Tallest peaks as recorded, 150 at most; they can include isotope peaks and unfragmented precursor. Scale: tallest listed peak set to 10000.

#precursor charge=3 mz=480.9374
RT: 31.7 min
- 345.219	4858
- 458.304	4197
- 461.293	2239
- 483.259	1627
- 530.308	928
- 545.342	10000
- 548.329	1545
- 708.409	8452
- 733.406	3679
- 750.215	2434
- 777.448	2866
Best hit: HIPLSGQYSILGR, near certain, 99%
Formula: C65H105N19O18 | Intensity explained: 88% | Bond coverage: 6 of 12 | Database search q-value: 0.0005 | Observed mass: 1439.790 Da | Stretches of unproven order: H1-L4, G6-Q7, L11-R13
Ions assigned: 345.22 is y3; 458.30 is y4; 545.34 is y5; 708.41 is y6; 461.29 is b4; 548.33 is b5; 733.41 is b7; 530.31 is b5-H2O; 483.26 is int. PLSGQ

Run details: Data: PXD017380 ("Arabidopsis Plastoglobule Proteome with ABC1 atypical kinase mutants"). The sample is from Arabidopsis thaliana. Sample details: strain: Col-0; time: 2.5 weeks growth; medium: soil, 16 hour photoperiod. The protease here was trypsin. Spectra were acquired on Q Exactive.